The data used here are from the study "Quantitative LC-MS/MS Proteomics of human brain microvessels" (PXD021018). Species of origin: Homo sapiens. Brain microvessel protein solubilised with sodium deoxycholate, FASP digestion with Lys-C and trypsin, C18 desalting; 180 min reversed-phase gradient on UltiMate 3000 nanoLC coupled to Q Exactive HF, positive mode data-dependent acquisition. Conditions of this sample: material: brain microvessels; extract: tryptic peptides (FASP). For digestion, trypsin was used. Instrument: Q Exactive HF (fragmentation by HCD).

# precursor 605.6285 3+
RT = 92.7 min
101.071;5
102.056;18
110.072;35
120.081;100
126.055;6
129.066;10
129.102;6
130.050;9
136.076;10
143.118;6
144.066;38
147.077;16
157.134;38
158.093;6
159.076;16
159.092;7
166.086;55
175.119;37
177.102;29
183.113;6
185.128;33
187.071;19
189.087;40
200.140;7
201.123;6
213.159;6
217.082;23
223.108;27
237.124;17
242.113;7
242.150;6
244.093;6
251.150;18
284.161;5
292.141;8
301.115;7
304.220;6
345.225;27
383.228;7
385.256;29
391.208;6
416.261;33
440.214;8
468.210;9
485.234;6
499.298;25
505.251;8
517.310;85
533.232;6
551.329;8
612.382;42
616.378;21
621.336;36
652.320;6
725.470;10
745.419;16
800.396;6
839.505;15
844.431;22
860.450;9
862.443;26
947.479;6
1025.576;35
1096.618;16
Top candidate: DTPGHVNFSDEVTAGLR
Posterior probability: 99%
PTMs: none
Elemental formula: C77H119N23O28
Calculated mass: 1813.8595 Da
Error: +2.3 ppm
Intensity explained: 42%
Backbone bonds with an ion: 9 of 16
Precursor neutral mass: 1813.864 Da
Specificity: one end was not made by the enzyme
Peak assignments:
101.071;5 (unassigned)
102.056;18 (Imm-E)
110.072;35 (Imm-H)
120.081;100 (Imm-F)
126.055;6 (unassigned)
129.066;10 (unassigned)
129.102;6 (unassigned)
130.050;9 (unassigned)
136.076;10 (unassigned)
143.118;6 (unassigned)
144.066;38 (unassigned)
147.077;16 (unassigned)
157.134;38 (unassigned)
158.093;6 (y1-NH3)
159.076;16 (unassigned)
159.092;7 (unassigned)
166.086;55 (unassigned)
175.119;37 (y1)
177.102;29 (unassigned)
183.113;6 (unassigned)
185.128;33 (unassigned)
187.071;19 (unassigned)
189.087;40 (a2)
200.140;7 (unassigned)
201.123;6 (unassigned)
213.159;6 (unassigned)
217.082;23 (b2)
223.108;27 (unassigned)
237.124;17 (unassigned)
242.113;7 (unassigned)
242.150;6 (int AGL)
244.093;6 (unassigned)
251.150;18 (unassigned)
284.161;5 (unassigned)
292.141;8 (int PGH)
301.115;7 (unassigned)
304.220;6 (unassigned)
345.225;27 (y3)
383.228;7 (unassigned)
385.256;29 (unassigned)
391.208;6 (int PGHV)
416.261;33 (y4)
440.214;8 (unassigned)
468.210;9 (unassigned)
485.234;6 (unassigned)
499.298;25 (y5-H2O)
505.251;8 (int PGHVN)
517.310;85 (y5)
533.232;6 (unassigned)
551.329;8 (unassigned)
612.382;42 (unassigned)
616.378;21 (y6)
621.336;36 (unassigned)
652.320;6 (int PGHVNF)
725.470;10 (unassigned)
745.419;16 (y7)
800.396;6 (unassigned)
839.505;15 (unassigned)
844.431;22 (unassigned)
860.450;9 (y8)
862.443;26 (unassigned)
947.479;6 (y9)
1025.576;35 (unassigned)
1096.618;16 (unassigned)